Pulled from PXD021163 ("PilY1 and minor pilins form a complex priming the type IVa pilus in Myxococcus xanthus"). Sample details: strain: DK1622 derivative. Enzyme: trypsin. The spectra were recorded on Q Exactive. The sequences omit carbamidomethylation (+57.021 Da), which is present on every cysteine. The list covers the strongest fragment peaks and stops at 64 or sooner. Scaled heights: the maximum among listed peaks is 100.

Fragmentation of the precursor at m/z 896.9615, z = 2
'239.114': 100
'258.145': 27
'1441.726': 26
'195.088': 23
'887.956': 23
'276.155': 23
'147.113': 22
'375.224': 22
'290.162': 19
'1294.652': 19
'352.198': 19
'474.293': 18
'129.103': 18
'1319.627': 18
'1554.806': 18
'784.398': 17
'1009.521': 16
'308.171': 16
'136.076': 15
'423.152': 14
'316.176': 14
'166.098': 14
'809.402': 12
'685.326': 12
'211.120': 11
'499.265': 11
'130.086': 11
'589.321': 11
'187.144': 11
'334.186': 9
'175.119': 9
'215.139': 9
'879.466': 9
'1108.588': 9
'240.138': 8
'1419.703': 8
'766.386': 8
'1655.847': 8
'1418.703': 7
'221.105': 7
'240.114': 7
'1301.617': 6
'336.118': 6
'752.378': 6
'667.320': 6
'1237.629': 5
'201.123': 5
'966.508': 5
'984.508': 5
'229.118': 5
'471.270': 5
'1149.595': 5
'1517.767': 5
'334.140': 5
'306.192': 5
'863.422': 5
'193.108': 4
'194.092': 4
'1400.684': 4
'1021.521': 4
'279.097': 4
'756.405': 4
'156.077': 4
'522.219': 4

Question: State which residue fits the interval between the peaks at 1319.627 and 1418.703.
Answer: The gap amounts to 99.076; the matching residue is valine (V) at residue mass 99.068.

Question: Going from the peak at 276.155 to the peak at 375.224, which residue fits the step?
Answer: A residue mass of 99.068, that of valine (V), matches the observed gap of 99.069.

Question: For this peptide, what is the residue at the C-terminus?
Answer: Residue: lysine (K).

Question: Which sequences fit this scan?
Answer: HTIFGEVLSGYDVVEK, probability 99%

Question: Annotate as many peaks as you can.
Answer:
147.113,y1 +K
276.155,y2 +E
375.224,y3 +V
474.293,y4 +V
589.321,y5 +D
752.378,y6 +Y
809.402,y7 +G
1009.521,y9 +LS
1108.588,y10 +V
1237.629,y11 +E
1294.652,y12 +G
1441.726,y13 +F
1554.806,y14 +I
1655.847,y15 +T
239.114,b2 +HT
352.198,b3 +I
499.265,b4 +F
685.326,b6 +GE
784.398,b7 +V
984.508,b9 +LS
1319.627,b12 +GYD
1418.703,b13 +V
1517.767,b14 +V
129.103,y1-H2O
130.086,y1-NH3
258.145,y2-H2O
221.105,b2-H2O
334.186,b3-H2O
667.320,b6-H2O
766.386,b7-H2O
879.466,b8-H2O
966.508,b9-H2O
1301.617,b12-H2O
1400.684,b13-H2O
211.120,a2
471.270,a4
756.405,a7
887.956,precursor-H2O++
187.144,int(TI-CO)
201.123,int(LS)
215.139,int(TI)
229.118,int(EV)
279.097,int(YD)
334.140,int(FGE)
336.118,int(GYD)
423.152,int(SGYD)
136.076,immonium Y
1419.703,b13 iso1

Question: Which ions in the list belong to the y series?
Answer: y1, y2, y3, y4, y5, y6, y7, y9, y10, y11, y12, y13, y14 and y15.